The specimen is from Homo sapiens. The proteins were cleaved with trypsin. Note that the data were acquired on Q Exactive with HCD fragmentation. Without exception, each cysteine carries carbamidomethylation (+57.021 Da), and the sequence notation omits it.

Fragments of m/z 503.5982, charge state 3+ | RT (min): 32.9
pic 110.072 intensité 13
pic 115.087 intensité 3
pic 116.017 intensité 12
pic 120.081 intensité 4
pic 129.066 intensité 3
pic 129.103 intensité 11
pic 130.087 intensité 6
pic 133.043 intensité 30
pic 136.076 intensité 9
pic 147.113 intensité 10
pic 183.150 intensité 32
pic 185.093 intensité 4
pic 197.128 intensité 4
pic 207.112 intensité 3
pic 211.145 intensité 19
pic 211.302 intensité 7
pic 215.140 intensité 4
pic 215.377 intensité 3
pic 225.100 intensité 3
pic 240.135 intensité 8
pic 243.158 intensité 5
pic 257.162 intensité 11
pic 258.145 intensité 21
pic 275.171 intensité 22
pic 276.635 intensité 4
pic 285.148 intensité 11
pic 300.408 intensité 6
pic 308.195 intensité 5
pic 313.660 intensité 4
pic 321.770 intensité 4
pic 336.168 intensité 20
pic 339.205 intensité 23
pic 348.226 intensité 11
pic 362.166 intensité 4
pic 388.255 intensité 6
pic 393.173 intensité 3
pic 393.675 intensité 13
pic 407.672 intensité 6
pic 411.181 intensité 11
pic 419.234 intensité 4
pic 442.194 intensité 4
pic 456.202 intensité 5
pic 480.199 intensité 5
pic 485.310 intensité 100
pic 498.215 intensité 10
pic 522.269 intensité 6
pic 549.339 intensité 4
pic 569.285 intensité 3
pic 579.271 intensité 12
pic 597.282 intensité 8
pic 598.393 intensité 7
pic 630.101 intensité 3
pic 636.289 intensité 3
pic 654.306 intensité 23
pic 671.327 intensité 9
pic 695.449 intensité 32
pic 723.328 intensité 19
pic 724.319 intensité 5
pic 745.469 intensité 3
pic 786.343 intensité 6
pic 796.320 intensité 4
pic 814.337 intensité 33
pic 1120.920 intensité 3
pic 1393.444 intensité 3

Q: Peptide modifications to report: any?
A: No reportable modification.

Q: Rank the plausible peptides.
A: CLHSVGCPLPLQK
P(correct): 0.99
Could also be: none

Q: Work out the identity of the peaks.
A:
H immonium	110.07
y1-H2O	129.10
y1-NH3	130.09
a1	133.04
y1	147.11
int. PL-CO	183.15
int. PL	211.15
int. HS	225.10
y4 2+	243.16
y2-H2O	257.16
y2-NH3	258.15
y2	275.17
int. PLP	308.20
int. PLQ	339.21
y6 2+	348.23
y3	388.26
b3-H2O	393.17
b7 2+	407.67
b3	411.18
b8 2+	456.20
b4-H2O	480.20
y4	485.31
b4	498.22
int. PLPLQ	549.34
a5	569.29
b5-H2O	579.27
b5	597.28
y5	598.39
b6-H2O	636.29
b6	654.31
y6	695.45
a7	786.34
b7-H2O	796.32
b7	814.34

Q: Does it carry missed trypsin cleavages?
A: There are none.

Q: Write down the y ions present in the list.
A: y1, y2, y3, y4, y5 and y6.

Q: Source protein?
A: Phosphoenolpyruvate carboxykinase, cytosolic [GTP] (PCK1, P35558), residues 192 to 204.

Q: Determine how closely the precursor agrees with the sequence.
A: The m/z should be 503.5953 in theory, so the error is +5.8 ppm.